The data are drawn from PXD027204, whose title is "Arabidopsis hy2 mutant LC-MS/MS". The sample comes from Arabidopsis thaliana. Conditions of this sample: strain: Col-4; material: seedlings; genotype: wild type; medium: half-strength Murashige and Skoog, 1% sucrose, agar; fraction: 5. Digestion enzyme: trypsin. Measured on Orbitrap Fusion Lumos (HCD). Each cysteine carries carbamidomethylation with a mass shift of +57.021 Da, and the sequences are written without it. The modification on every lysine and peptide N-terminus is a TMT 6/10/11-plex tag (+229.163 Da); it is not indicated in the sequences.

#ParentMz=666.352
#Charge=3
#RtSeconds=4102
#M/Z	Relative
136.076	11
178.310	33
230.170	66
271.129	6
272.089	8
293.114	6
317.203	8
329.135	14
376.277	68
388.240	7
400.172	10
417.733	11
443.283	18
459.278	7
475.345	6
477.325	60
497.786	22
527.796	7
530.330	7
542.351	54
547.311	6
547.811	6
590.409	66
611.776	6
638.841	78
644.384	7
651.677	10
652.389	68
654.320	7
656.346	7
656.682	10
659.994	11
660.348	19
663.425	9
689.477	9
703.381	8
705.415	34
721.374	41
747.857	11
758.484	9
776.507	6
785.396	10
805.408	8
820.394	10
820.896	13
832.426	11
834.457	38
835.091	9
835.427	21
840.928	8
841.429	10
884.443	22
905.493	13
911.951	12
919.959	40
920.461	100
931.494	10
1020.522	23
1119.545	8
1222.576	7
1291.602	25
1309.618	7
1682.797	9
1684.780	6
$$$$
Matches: no reliable match
Measured neutral mass: 1996.034 Da